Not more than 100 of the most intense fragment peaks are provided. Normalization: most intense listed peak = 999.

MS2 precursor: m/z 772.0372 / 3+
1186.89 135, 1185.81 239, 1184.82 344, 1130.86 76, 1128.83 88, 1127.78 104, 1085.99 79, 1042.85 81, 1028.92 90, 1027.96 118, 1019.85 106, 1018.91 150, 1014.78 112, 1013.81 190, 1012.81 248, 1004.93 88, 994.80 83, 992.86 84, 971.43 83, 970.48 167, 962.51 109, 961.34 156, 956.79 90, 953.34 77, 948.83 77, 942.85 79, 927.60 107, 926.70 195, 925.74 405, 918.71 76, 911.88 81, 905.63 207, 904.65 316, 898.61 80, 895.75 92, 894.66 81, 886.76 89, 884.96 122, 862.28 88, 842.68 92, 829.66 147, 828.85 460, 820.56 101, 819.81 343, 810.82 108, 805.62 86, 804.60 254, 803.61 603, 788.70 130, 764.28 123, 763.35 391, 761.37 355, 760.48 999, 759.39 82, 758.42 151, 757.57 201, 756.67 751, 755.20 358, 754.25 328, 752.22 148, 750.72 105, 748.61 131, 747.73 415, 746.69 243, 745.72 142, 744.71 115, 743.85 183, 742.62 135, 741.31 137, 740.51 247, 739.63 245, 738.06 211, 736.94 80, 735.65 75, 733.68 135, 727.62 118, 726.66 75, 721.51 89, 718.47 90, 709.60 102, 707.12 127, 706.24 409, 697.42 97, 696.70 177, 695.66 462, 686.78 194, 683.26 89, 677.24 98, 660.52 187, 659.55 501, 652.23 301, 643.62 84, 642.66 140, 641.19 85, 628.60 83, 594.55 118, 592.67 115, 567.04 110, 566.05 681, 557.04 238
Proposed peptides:
#1 LLEHVFWSN[+0.9840]GPETGSPSVDNK (0.90)
Bond coverage: 9 of 20
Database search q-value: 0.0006
Measured neutral mass: 2313.090 Da
Annotation: 756.67 b(13)^2+; 566.05 y(11)^2+; 803.61 y(8); 659.55 y(6); 695.66 y(14)^2+; 828.85 b(15)^2+; 747.73 b(13)-18^2+; 706.24 b(12)^2+; 925.74 b(7); 1184.82 b(10); 904.65 y(9); 652.23 y(13)^2+; 804.60 y(8) M+1; 1012.81 b(8); 739.63 b(6); 1185.81 b(10) M+1; 905.63 y(9) M+1; 926.70 b(7) M+1; 1013.81 b(8) M+1; 660.52 y(6) M+1; 788.70 y(15)^2+; 594.55 y(12)^2+; 1127.78 b(9); 1128.83 b(9) M+1; 862.28 y(16)^2+; 1130.86 y(11)

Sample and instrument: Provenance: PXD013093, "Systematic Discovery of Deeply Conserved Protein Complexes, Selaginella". This sample is of Selaginella moellendorffii origin. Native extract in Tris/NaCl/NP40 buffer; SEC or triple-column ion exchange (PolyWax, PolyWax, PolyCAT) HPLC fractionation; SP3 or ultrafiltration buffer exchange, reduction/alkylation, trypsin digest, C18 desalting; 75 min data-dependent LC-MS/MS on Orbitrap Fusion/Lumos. Conditions of this sample: run type: fraction series; material: green tissue; extract: native protein extract, size exclusion chromatography; fraction: SEC fraction 26. Digestion of the proteins employed trypsin. Data were collected on Orbitrap Fusion Lumos. Low-resolution MS/MS; allow 0.5 m/z on fragment masses.